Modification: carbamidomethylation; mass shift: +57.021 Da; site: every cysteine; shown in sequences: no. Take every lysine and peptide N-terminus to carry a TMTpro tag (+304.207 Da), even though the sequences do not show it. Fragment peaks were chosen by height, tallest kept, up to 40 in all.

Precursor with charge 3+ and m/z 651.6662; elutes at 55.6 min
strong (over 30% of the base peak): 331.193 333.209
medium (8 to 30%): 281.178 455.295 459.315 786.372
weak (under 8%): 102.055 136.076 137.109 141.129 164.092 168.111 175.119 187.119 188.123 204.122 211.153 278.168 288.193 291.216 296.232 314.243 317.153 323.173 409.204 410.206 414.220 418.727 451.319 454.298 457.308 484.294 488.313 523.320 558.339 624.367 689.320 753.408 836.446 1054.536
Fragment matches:
786.372 → y7
753.408 → b4
523.320 → b2
624.367 → b3
102.055 → immonium E
689.320 → y6
836.446 → b5-H2O
175.119 → y1
1054.536 → b7
Proposed peptide: FATETAELPAQEGER
Posterior probability: 0.90
Next best: none in contention
Mods: only the fixed ones | Molecular formula: C78[13C]7H134N20[15N]2O30 | Calculated mass: 1951.9812 Da | Precursor mass error: -2.3 ppm | Bonds covered: 7 of 14 | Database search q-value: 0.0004 | Order not fixed by the main ion series: F1-A2, T5-E7, A10-E14

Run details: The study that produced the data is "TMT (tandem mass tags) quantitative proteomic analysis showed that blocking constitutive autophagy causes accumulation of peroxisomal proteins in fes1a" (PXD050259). The sample comes from Arabidopsis thaliana. The sample: material: seedlings; medium: MS solid medium. Digestion protease: trypsin. Acquisition details: instrument Q Exactive HF, fragmentation HCD.